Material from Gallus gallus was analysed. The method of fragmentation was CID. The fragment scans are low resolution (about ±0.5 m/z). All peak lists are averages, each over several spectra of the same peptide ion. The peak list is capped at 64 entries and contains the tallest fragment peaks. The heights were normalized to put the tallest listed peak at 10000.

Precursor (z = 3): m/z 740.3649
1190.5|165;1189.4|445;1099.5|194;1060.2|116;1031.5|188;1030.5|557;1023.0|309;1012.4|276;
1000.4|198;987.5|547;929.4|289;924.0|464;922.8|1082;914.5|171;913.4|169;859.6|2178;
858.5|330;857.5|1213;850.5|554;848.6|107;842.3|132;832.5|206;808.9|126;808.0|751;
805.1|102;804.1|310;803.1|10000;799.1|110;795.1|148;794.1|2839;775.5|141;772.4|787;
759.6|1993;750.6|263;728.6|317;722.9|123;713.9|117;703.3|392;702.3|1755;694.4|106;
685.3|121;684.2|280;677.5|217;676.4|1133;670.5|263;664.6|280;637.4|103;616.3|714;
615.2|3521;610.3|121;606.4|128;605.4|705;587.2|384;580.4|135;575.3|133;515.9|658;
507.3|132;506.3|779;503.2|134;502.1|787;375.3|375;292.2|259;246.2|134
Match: Q(pyro)VYQISPFNEPTGVAVMEAR
Estimated confidence: firm, 99%
Not ruled out: n/a
Modifications: cyclisation to pyroglutamate on Q1
Elemental formula: C99H151N25O31S
Explained intensity: 85%
Cleavages seen: 11 of 19
Residues the ladder does not order: Q1-Q4, P7-E10, P11-T12, G13-V14
Matched peaks: 375.3 y3, 502.1 b4, 503.2 b4 isotope, 506.3 y4, 507.3 y4 isotope, 515.9 y10++, 605.4 y5, 606.4 y5 isotope, 615.2 b5, 616.3 b5 isotope, 676.4 y6, 677.5 y6 isotope, 702.3 b6, 703.3 b6 isotope, 759.6 y14++, 772.4 b14++, 794.1 y15-H2O++, 803.1 y15++, 808.0 b15++, 832.5 y8, 850.5 y16-H2O++, 857.5 b16++, 859.6 y16++, 922.8 b17++, 929.4 b8-NH3, 987.5 b18++, 1023.0 b19++, 1030.5 y10, 1031.5 y10 isotope, 1189.4 b10, 1190.5 b10 isotope